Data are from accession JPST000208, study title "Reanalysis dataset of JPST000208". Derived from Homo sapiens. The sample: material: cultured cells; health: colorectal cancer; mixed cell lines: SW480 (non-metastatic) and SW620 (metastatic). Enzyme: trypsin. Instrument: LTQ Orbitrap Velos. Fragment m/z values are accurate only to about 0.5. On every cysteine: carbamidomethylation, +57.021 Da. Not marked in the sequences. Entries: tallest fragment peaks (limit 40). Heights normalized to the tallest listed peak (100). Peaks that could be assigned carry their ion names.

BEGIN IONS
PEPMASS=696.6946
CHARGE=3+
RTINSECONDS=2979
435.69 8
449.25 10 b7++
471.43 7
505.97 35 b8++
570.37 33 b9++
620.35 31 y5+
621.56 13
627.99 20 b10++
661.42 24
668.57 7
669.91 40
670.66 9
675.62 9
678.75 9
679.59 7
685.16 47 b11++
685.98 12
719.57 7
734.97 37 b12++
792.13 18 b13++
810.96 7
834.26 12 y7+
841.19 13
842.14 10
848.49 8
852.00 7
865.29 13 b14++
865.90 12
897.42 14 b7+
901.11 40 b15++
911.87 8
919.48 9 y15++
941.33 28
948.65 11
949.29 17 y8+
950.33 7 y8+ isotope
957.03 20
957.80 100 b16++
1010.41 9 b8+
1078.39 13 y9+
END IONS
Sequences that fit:
#1 IHLRDYVIEDDVNM(ox)AIR	0.99
Molecular formula: C90H146N26O29S | Error: +7.2 ppm | Intensity explained: 63% | Backbone bonds with an ion: 11 of 16 | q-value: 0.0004 | Precursor neutral mass: 2087.062 Da